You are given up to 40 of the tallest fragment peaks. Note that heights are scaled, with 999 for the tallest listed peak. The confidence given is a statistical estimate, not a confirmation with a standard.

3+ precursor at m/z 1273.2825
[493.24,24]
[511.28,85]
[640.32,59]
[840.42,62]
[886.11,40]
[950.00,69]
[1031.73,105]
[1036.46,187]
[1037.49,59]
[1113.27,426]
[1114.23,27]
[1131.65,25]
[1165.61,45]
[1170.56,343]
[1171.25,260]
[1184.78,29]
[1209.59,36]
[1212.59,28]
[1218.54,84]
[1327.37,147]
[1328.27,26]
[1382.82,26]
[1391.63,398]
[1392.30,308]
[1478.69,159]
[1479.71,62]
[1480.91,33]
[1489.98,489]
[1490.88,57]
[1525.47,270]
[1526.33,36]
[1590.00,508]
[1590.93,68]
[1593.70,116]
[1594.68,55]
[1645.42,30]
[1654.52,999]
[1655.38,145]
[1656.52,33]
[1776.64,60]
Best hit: (tmtpro)-ITVEEALAHPYLEQYYDPTDEPVAEEPFTF 90%
Molecular formula: C171[13C]7H254N34[15N]2O57 | Calculated monoisotopic mass: 3816.8259 Da | Explained intensity: 81% | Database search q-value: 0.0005 | Organism: Homo sapiens | Measured neutral mass: 3816.826 Da | Cleavage: one end was not made by the enzyme
Fragment annotation: 511.28 -> y4; 640.32 -> y5; 840.42 -> y7; 1036.46 -> y9; 1165.61 -> y10; 1478.69 -> y13; 1593.70 -> y14; 1131.65 -> b8; 886.11 -> b13++; 950.00 -> b14++; 1031.73 -> b15++; 1113.27 -> b16++; 1170.56 -> b17++; 1327.37 -> b20++; 1391.63 -> b21++; 1489.98 -> b23++; 1525.47 -> b24++; 1590.00 -> b25++; 1654.52 -> b26++; 1776.64 -> b28++; 493.24 -> y4-H2O; 1382.82 -> b21-H2O++; 1645.42 -> b26-H2O++; 1037.49 -> y9 isotope; 1479.71 -> y13 isotope; 1594.68 -> y14 isotope

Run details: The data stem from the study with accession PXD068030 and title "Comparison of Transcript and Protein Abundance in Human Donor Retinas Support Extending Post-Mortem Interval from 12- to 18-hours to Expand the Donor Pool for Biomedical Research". The sample under study is from Homo sapiens. Recorded for this sample: material: retina (macular punch inferior to fovea); mixed in multiplex: post-mortem interval 12 h and 18 h, 7 donors; fraction: high pH fraction 22% acetonitrile. Proteolysis: trypsin. Peptides were fragmented with CID and the spectra were recorded on Orbitrap Eclipse. The fragment scans are low resolution (about ±0.5 m/z).